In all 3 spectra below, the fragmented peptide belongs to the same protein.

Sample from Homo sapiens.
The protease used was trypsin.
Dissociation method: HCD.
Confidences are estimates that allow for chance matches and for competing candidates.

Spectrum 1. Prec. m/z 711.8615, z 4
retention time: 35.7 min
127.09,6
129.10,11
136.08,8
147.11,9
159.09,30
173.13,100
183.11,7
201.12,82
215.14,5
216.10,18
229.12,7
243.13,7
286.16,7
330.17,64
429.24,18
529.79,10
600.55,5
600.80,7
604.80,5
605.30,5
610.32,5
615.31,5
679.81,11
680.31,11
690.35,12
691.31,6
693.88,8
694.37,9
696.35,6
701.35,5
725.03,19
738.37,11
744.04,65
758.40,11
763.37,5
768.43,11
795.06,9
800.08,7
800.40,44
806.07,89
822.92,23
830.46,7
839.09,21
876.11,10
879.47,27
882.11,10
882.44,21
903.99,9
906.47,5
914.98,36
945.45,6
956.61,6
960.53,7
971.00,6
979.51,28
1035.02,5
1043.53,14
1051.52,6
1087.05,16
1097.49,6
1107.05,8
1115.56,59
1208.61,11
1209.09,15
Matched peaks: y1 at 147.11, y8 2+ at 529.79, y11 2+ at 693.88, y12 2+ at 758.40, y13 2+ at 822.92, y14 2+ at 879.47, y15 2+ at 914.98, y15 3+ at 610.32, y16 2+ at 979.51, y17 2+ at 1043.53, y18 2+ at 1087.05, y18 3+ at 725.03, y19 2+ at 1115.56, y19 3+ at 744.04, y20 2+ at 1208.61, y20 3+ at 806.07, y21 3+ at 839.09, y22 3+ at 882.11, b2 at 201.12, b3 at 330.17, b4 at 429.24, b5 at 615.31, y1-H2O at 129.10, y15-NH3 2+ at 906.47, y16-NH3 2+ at 971.00, y17-NH3 2+ at 1035.02, y19-NH3 2+ at 1107.05, b2-H2O at 183.11, a2 at 173.13, int(LE-CO) at 215.14, int(SQ) at 216.10, int(EV) at 229.12, int(LE) at 243.13, int(VW) at 286.16, imm W at 159.09, y11 2+ isotope at 694.37, y22 3+ isotope at 882.44
Best match: SLEVWGSQEALEEAKEVRQENREK
How sure: confident

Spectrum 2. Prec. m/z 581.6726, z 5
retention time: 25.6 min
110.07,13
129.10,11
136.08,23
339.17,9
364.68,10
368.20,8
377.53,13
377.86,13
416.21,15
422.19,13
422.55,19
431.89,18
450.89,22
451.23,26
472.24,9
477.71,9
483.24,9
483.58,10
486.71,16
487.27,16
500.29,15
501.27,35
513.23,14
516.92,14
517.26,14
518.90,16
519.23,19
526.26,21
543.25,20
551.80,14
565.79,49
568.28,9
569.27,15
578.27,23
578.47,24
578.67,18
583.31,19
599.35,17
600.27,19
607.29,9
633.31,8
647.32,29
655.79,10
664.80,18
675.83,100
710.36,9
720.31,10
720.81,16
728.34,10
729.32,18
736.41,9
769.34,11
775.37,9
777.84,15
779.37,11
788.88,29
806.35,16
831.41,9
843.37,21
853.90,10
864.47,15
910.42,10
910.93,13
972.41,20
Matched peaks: y5 at 728.34, y5 2+ at 364.68, y6 at 843.37, y6 2+ at 422.19, y7 at 972.41, y7 2+ at 486.71, y8 2+ at 543.25, y9 2+ at 600.27, y10 2+ at 664.80, y11 2+ at 729.32, y12 2+ at 777.84, y12 3+ at 518.90, y13 2+ at 806.35, y18 3+ at 769.34, b4 at 500.29, b5 at 599.35, b6 at 736.41, b7 at 864.47, b8 2+ at 501.27, b9 2+ at 565.79, b9 3+ at 377.53, b10 2+ at 647.32, b10 3+ at 431.89, b11 2+ at 675.83, b11 3+ at 450.89, b12 3+ at 483.24, b13 2+ at 788.88, b13 3+ at 526.26, b14 3+ at 569.27, b15 2+ at 910.42, b15 3+ at 607.29, y1-H2O at 129.10, y6-CH4SO at 779.37, y7-H2O 2+ at 477.71, y10-H2O 2+ at 655.79, y11-H2O 2+ at 720.31, y11-NH3 2+ at 720.81, prec-NH3 5+ at 578.27, imm H at 110.07, imm Y at 136.08, b9 3+ isotope at 377.86, b11 3+ isotope at 451.23, b12 3+ isotope at 483.58, y12 3+ isotope at 519.23, prec-NH3 5+ isotope at 578.47, prec-NH3 5+ 2nd isotope at 578.67, b15 2+ isotope at 910.93
Best match: RETIVHQHEYGPEENLEDDM(+15.99)YRK
How sure: confident

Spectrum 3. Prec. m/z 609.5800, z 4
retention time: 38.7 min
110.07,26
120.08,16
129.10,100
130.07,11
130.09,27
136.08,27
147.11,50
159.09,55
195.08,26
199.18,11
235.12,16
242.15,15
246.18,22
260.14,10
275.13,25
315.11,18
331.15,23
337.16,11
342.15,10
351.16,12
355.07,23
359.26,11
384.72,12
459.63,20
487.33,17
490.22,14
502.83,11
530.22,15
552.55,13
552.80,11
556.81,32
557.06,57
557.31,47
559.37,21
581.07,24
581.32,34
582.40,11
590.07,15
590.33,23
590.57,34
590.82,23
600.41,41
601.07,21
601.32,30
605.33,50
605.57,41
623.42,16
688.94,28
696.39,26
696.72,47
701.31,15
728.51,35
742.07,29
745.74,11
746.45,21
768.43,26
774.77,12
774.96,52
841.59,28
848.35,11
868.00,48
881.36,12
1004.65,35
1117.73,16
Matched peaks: y1 at 147.11, y2 at 246.18, y3 at 359.26, y4 at 487.33, y5 at 600.41, y6 at 728.51, y7 at 841.59, y8 at 1004.65, y8 2+ at 502.83, y9 at 1117.73, y9 2+ at 559.37, y10 2+ at 623.42, y11 2+ at 688.94, y11 3+ at 459.63, y12 2+ at 746.45, y13 2+ at 774.96, y14 2+ at 868.00, y17 3+ at 696.39, y18 3+ at 742.07, y18 4+ at 556.81, y19 4+ at 581.07, b6 at 701.31, b6 2+ at 351.16, b9 2+ at 530.22, y1-H2O at 129.10, y1-NH3 at 130.09, b2-NH3 at 195.08, b3-H2O at 331.15, b6-H2O 2+ at 342.15, prec-NH3 4+ at 605.33, int(PH) at 235.12, int(LQ) at 242.15, int(MK) at 260.14, int(HH) at 275.13, imm H at 110.07, imm Y at 136.08, imm W at 159.09, y18 4+ isotope at 557.06, y18 4+ 2nd isotope at 557.31, y19 4+ isotope at 581.32, prec-NH3 4+ isotope at 605.57, y17 3+ isotope at 696.72
Best match: NPHHSQWGDMKLYLKLQIVK
How sure: confident

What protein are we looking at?
DNA repair protein complementing XP-A cells (XPA, P23025).

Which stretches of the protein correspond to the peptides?
NPHHSQWGDMKLYLKLQIVK (169-188), SLEVWGSQEALEEAKEVRQENREK (190-213), RETIVHQHEYGPEENLEDDMYRK (237-259).

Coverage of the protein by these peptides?
Covered residues: 67/273 (25%).